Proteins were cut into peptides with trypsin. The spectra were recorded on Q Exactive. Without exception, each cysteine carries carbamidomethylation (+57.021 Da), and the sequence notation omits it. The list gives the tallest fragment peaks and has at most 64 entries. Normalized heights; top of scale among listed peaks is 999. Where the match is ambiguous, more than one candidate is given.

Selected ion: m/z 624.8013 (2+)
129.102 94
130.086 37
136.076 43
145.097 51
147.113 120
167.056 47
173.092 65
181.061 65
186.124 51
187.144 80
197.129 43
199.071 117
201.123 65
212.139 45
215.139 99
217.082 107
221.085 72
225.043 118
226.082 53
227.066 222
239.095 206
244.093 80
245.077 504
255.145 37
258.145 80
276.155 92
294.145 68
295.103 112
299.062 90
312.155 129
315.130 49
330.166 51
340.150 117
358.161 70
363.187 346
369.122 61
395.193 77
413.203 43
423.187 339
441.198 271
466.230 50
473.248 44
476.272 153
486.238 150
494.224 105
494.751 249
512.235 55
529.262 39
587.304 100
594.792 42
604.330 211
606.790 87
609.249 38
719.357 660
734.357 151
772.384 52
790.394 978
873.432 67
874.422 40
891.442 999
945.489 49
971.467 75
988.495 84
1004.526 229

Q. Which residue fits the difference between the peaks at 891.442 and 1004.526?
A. Between the peaks lies a gap of 113.084, matching leucine or isoleucine (L/I), for which the residue mass is 113.084.

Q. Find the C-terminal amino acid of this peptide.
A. Lysine (K).

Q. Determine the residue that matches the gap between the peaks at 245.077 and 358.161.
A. The observed gap, 113.084, agrees with the residue mass of leucine or isoleucine (L/I), 113.084.

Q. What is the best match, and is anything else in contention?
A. EDLTADQLSEK (high)

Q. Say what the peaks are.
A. 147.113 -> y1, 276.155 -> y2, 363.187 -> y3, 476.272 -> y4, 604.330 -> y5, 719.357 -> y6, 790.394 -> y7, 891.442 -> y8, 1004.526 -> y9, 245.077 -> b2, 358.161 -> b3, 129.102 -> y1-H2O, 130.086 -> y1-NH3, 258.145 -> y2-H2O, 587.304 -> y5-NH3, 772.384 -> y7-H2O, 873.432 -> y8-H2O, 874.422 -> y8-NH3, 227.066 -> b2-H2O, 340.150 -> b3-H2O, 441.198 -> b4-H2O, 512.235 -> b5-H2O, 217.082 -> a2, 330.166 -> a3, 145.097 -> int(TA-CO), 173.092 -> int(TA), 187.144 -> int(LT-CO), 197.129 -> int(LT-H2O), 201.123 -> int(LS), 215.139 -> int(LT), 244.093 -> int(DQ), 315.130 -> int(ADQ)

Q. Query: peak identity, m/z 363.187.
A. You are looking at y3 at m/z 363.187, which corresponds to the last 3 residues (SEK), charge 1+.

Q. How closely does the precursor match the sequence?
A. -0.1 ppm, based on a calculated m/z of 624.8013.

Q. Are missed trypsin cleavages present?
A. No missed sites.